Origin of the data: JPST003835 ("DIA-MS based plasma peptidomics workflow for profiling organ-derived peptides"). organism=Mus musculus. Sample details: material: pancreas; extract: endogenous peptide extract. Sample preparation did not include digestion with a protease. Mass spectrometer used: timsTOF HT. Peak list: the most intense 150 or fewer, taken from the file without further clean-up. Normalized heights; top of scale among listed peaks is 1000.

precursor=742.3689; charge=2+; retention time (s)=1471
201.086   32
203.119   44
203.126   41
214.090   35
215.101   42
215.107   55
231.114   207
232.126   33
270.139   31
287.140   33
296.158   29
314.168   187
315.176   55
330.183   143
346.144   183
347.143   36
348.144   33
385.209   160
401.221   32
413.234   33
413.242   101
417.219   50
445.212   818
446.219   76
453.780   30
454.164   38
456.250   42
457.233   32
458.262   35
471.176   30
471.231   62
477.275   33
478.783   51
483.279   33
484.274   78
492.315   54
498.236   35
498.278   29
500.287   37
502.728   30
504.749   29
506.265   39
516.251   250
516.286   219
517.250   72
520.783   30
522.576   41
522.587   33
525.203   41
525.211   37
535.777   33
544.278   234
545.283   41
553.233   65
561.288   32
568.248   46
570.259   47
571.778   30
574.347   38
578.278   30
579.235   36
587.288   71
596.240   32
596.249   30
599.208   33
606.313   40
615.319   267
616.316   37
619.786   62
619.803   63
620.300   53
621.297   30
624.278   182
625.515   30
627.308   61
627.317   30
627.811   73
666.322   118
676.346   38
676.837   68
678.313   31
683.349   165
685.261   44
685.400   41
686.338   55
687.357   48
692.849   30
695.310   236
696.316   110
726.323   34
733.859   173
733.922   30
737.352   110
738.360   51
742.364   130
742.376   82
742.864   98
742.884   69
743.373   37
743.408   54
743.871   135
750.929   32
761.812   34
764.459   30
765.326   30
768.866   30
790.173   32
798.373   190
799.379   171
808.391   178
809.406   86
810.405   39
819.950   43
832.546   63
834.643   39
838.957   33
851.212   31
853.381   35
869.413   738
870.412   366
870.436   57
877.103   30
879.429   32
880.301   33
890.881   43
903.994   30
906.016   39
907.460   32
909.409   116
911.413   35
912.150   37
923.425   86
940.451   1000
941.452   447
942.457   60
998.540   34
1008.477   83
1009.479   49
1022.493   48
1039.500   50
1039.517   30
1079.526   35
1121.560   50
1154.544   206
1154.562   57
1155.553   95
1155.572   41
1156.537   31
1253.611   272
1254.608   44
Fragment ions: 683.349 is y6 | 798.373 is y7 | 869.413 is y8 | 940.451 is y9 | 1039.500 is y10 | 1154.544 is y11 | 1253.611 is y12 | 627.308 is y12++ | 231.114 is b2 | 330.183 is b3 | 445.212 is b4 | 544.278 is b5 | 615.319 is b6 | 570.259 is b11++ | 619.803 is b12++ | 676.346 is b13++ | 666.322 is y6-NH3 | 923.425 is y9-NH3 | 1022.493 is y10-NH3 | 203.119 is a2 | 417.219 is a4 | 516.286 is a5 | 733.859 is p-NH3++ | 742.364 is p++ | 215.101 is internal VD | 346.144 is internal MVD | 385.209 is internal VDVA | 454.164 is internal DNSH | 446.219 is b4 isotope | 545.283 is b5 isotope | 620.300 is b12++ isotope | 627.811 is y12++ isotope | 742.864 is p++ isotope | 799.379 is y7 isotope | 870.412 is y8 isotope | 941.452 is y9 isotope | 942.457 is y9 2nd isotope | 1155.553 is y11 isotope | 1254.608 is y12 isotope
Suggested sequence: VMVDVAADNSHVLN, secure
Calculated monoisotopic mass: 1482.7137 Da | Precursor mass error: +6.4 ppm | Matched intensity: 56% | Backbone bonds with an ion: 10 of 13 | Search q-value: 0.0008 | Source protein: Protein disulfide-isomerase A2 (Pdia2, D3Z6P0) | Protein positions: 314-327 | Organism: Mus musculus | Measured neutral mass: 1482.723 Da | Residues whose order the peaks leave open: V1-M2, N9-H11